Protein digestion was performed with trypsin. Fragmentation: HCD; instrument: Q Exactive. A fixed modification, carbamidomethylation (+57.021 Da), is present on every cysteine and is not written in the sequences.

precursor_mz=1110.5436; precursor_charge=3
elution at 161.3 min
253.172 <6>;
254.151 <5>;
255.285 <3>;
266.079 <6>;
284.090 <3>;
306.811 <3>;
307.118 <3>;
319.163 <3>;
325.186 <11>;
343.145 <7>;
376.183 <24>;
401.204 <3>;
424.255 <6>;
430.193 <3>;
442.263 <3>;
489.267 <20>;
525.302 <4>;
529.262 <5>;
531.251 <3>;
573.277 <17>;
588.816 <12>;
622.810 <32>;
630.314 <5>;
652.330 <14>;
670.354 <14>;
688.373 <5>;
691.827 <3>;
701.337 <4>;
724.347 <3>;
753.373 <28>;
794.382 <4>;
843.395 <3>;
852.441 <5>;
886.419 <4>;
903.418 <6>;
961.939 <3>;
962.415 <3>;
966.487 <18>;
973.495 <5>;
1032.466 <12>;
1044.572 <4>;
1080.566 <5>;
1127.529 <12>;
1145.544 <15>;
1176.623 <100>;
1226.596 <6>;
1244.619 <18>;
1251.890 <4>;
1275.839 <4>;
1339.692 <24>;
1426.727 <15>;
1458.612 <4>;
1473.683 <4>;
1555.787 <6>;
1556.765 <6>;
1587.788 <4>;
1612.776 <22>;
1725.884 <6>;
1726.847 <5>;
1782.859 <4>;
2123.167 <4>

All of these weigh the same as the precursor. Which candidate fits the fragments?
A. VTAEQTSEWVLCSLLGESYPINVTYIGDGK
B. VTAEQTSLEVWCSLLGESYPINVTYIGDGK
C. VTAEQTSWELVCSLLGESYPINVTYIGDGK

C
Series b and y, matched ions: 20 for A, 19 for B and 22 for C.

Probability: 0.99
Ion assignments:
- y(11), 1176.62
- y(7), 753.37
- y(4), 376.18
- y(12), 1339.69
- y(15), 1612.78
- y(5), 489.27
- y(9), 966.49
- b(11), 1244.62
- b(10), 1145.54
- y(13), 1426.73
- y(12)++, 670.35
- y(6), 652.33
- y(11)++, 588.82
- b(10)-H2O, 1127.53
- b(9), 1032.47
- PIN internal, 325.19
- PINV internal, 424.26
- y(16), 1725.88
- b(11)-H2O, 1226.60
- y(14), 1555.79
- b(8), 903.42
- y(28)-NH3++, 1556.77
- b(3)-H2O, 254.15
- y(8), 852.44
- b(5), 529.26
- b(6), 630.31
- b(13)-H2O, 1473.68
- PINVT internal, 525.30
- y(3), 319.16
- TAEQ internal, 430.19
- b(4), 401.20